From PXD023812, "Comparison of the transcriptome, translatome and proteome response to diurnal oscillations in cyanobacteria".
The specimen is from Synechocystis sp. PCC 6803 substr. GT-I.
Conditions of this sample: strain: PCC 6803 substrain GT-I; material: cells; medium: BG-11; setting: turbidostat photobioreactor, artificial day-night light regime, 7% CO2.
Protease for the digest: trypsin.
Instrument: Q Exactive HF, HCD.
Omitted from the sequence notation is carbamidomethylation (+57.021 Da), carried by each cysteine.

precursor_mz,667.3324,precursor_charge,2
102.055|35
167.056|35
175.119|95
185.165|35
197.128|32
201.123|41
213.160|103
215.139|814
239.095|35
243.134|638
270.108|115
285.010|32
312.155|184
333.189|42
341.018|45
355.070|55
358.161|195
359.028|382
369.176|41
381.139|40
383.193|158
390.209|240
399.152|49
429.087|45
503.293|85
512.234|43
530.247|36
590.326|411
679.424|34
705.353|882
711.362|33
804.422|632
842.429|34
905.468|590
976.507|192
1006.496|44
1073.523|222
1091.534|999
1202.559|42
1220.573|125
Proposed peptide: LES(+27.99)ATVDSLGSAR, 0.90
Chemical formula: C54H92N16O23 | Precursor error: -1.4 ppm | Share of listed intensity explained: 81% | Cleavages seen: 11 of 12 | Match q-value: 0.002 | From protein: Chaperonin GroEL 1 (groEL1, Q05972) | Position in protein: 308-320 | Precursor neutral mass: 1332.650 Da
Fragment annotation: 102.055 (immonium E) | 175.119 (y_1) | 201.123 (internal TV) | 215.139 (a_2) | 243.134 (b_2) | 333.189 (y_3) | 358.161 (b_3) | 390.209 (y_4) | 503.293 (y_5) | 512.234 (b_5-H2O) | 530.247 (b_5) | 590.326 (y_6) | 705.353 (y_7) | 804.422 (y_8) | 905.468 (y_9) | 976.507 (y_10) | 1073.523 (y_11-H2O) | 1091.534 (y_11) | 1202.559 (y_12-H2O) | 1220.573 (y_12)